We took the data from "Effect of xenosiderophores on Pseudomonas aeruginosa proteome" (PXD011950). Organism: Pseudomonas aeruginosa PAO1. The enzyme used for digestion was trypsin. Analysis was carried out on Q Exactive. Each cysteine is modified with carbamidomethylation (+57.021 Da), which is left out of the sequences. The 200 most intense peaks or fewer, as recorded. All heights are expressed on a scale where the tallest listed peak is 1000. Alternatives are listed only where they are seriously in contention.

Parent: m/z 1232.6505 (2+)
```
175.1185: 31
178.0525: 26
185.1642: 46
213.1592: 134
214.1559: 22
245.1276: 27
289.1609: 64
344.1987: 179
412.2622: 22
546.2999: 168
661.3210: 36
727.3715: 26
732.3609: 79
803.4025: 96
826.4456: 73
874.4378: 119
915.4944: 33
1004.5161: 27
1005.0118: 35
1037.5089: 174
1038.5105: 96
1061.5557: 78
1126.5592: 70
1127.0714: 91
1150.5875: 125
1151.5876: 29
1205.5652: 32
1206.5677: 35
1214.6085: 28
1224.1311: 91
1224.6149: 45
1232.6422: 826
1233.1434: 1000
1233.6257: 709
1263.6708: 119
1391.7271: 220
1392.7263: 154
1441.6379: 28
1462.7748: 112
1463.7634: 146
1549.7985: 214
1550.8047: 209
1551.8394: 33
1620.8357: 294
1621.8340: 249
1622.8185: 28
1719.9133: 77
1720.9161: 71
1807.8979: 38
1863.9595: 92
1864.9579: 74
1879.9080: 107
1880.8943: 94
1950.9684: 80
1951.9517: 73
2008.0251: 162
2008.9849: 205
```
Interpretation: VIMIGSGSVASAGALIYAAADKENR
Estimated confidence: confident
Modifications: none
Molecular formula: C106H178N30O35S
Theoretical neutral mass: 2463.2792 Da
Error: +3.0 ppm
Share of listed intensity explained: 75%
Backbone bonds with an ion: 20 of 24
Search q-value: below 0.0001
Protein match: ATP-dependent Clp protease proteolytic subunit 2 (clpP2, Q9HYR9)
Protein positions: 88-112
Taxon: Pseudomonas aeruginosa
Observed mass: 2463.286 Da
Order not fixed by the main ion series: V1-I2, G7-S8, G13-A14, K22-E23
Ion assignments: y1 175.1185, a2 185.1642, b2 213.1592, y2 289.1609, b3 344.1987, y4 546.2999, y5 661.3210, b8-H2O 727.3715, y6 732.3609, y7 803.4025, b9-H2O 826.4456, y8 874.4378, b10 915.4944, y21 2+ 1004.5161, y21 2+ isotope 1005.0118, y9 1037.5089, y9 isotope 1038.5105, y23 2+ 1126.5592, y10 1150.5875, y10 isotope 1151.5876, parent-NH3 2+ 1224.1311, parent 2+ 1232.6422, parent 2+ isotope 1233.1434, y11 1263.6708, y13 1391.7271, y13 isotope 1392.7263, y14 1462.7748, y15 1549.7985, y15 isotope 1550.8047, y16 1620.8357, y16 isotope 1621.8340, y17 1719.9133, y17 isotope 1720.9161, y19 1863.9595, y19 isotope 1864.9579, y20 1950.9684, y21 2008.0251